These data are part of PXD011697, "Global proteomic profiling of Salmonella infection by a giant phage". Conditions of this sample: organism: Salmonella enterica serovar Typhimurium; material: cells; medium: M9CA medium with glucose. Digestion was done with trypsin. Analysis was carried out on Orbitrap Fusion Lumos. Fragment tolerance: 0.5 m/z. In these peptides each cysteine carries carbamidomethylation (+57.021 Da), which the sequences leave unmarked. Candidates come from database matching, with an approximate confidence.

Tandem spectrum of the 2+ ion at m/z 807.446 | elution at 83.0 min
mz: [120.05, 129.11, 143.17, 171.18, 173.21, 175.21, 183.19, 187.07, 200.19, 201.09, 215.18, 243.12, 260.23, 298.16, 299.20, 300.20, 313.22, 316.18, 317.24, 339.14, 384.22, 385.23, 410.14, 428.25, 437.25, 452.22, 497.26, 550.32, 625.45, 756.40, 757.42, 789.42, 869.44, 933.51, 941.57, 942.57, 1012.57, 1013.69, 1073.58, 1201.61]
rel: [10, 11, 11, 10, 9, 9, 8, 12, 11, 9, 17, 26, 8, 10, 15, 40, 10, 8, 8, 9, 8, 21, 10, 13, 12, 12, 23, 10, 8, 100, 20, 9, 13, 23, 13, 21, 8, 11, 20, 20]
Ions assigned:
  260.23 y(2) +LK
  756.40 y(7)
  869.44 y(8) +I
  1073.58 y(10) +GF
  1201.61 y(12) +GA
  243.12 b(2) +IQ(+0.98)
  300.20 b(3) +G
  1012.57 b(11)
  129.11 y(1)-H2O
  452.22 b(5)-H2O
  215.18 a(2)
  385.23 a(4)
  120.05 imm F
  757.42 y(7) iso1
Best hit: IQ(+0.98)GIGAGFIPGNLDLK
How sure: 0.98
Mods: deamidation on Q2 | Molecular formula: C74H120N18O22 | Bond coverage: 8 of 15 | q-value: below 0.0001 | Order not shown by the fragments: I1-Q2, G5-A6, G7-F8, P10-G11, N12-D14, L15-K16